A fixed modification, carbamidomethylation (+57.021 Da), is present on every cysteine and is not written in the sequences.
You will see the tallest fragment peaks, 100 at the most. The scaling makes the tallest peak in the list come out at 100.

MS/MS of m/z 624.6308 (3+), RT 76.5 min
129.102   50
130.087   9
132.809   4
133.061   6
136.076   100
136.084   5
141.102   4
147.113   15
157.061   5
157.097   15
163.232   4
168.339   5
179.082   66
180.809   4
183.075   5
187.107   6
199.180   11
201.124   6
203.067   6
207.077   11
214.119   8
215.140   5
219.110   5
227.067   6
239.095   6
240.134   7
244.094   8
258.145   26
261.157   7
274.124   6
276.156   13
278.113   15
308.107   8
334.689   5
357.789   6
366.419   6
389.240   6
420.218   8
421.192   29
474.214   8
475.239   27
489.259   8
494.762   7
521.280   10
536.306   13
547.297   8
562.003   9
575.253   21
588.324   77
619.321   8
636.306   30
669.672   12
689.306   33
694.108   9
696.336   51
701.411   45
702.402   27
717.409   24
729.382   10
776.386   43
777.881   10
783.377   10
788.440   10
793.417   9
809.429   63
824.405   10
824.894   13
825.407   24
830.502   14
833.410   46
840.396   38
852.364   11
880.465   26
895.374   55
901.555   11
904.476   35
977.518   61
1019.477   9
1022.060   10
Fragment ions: y1 +K (147.113); y2 +E (276.156); y3 +L (389.240); y4 +F (536.306); y5 +C (696.336); y6 +L (809.429); y7 +A (880.465); y8 +P (977.518); y8^2+ (489.259); y13^2+ (776.386); y14^2+ +N (833.410); b1 +[Carbamyl]-Y (207.077); b7 (895.374); y1-H2O (129.102); y1-NH3 (130.087); y2-H2O (258.145); y14-H2O^2+ (824.405); y14-NH3^2+ (824.894); a1 (179.082); internal LC (274.124); internal CF (308.107); internal LCF (421.192); internal MRAD (474.214); imm. Y (136.076)
Call: [Carbamyl]-YNTMRADPALCFLEK
Assignment confidence: 0.99
Modified residues: carbamylation on the N-terminus | Calculated mass: 1870.8706 Da | Precursor error: -0.0 ppm | Bonds covered: 10 of 14 | Source protein: Chromodomain-helicase-DNA-binding protein 8 (CHD8, Q9HCK8) | Species: Homo sapiens | Order not fixed by the main ion series: T3-D7

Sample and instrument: Sample species: Homo sapiens. Conditions of this sample: strain: U2OS; treatment: hydroxyurea; time: 2 h; extract: His10-SUMO-2 conjugate purification (denaturing). Digestion was done with trypsin. Which fragmentation method? HCD.